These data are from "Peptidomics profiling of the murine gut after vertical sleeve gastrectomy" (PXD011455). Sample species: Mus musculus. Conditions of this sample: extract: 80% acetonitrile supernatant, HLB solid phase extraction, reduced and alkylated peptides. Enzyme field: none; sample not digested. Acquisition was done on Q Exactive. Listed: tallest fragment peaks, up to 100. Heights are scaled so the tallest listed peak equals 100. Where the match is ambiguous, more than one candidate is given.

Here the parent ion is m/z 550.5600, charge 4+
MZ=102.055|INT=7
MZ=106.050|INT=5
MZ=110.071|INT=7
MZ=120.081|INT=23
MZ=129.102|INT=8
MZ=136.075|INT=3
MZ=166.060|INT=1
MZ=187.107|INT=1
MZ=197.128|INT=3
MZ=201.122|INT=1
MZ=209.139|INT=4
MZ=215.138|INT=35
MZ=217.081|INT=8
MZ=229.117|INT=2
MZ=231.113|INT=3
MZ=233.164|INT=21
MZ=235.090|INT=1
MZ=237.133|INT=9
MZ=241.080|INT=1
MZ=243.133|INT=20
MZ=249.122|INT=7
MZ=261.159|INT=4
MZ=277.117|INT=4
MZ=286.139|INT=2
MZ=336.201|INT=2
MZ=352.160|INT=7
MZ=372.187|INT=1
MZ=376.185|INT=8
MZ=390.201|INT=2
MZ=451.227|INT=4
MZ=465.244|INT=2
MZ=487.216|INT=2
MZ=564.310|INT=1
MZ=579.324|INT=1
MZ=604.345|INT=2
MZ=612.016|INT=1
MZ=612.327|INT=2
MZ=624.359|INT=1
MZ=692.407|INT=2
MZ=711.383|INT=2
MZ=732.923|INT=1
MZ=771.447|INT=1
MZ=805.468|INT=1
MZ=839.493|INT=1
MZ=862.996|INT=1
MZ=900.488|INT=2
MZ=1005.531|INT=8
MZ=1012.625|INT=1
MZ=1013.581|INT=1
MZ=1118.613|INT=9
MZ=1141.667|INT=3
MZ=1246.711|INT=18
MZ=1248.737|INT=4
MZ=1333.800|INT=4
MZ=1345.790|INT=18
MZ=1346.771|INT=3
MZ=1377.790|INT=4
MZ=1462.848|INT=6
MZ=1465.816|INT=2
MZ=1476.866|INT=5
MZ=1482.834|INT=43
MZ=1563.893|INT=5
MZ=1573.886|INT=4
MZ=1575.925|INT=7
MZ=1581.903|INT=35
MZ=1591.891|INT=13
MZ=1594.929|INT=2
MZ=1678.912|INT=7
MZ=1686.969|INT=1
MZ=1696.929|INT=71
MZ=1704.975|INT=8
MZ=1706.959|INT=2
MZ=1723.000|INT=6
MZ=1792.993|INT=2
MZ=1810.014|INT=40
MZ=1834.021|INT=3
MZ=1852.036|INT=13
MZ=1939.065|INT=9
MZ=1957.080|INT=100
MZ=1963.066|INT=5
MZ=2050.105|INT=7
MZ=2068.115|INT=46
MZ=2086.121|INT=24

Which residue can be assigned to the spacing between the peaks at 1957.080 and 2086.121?
The interval measures 129.041 and matches glutamate (E), residue mass 129.043.

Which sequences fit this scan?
{"LEFIDVHVKLPRFKIEES": "99%"}

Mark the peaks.
102.06 → immonium E
106.05 → y1+
110.07 → immonium H
120.08 → immonium F
201.12 → ID-CO internal
209.14 → VH-CO internal
215.14 → a2+
217.08 → y2-H2O+
229.12 → ID internal
233.16 → FI-CO internal
235.09 → y2+
237.13 → VH internal
243.13 → b2+
249.12 → EF-CO internal
261.16 → FI internal
277.12 → EF internal
336.20 → VHV internal
352.16 → DVH internal
372.19 → b3-H2O+
376.19 → FID internal
390.20 → b3+
451.23 → DVHV internal
465.24 → IDVH internal
732.92 → y12-H2O++
771.45 → PRFKIE internal
1005.53 → y8+
1118.61 → y9+
1246.71 → y10+
1465.82 → y12-NH3+
1482.83 → y12+
1563.89 → y13-H2O+
1581.90 → y13+
1678.91 → y14-H2O+
1696.93 → y14+
1704.98 → b14-H2O+
1723.00 → b14+
1792.99 → y15-NH3+
1810.01 → y15+
1939.07 → y16-H2O+
1957.08 → y16+
2068.12 → y17-H2O+
2086.12 → y17+

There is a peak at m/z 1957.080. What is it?
m/z 1957.080, ion y16+, the last 16 residues (FIDVHVKLPRFKIEES), charge 1+.

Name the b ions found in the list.
b2, b3 and b14.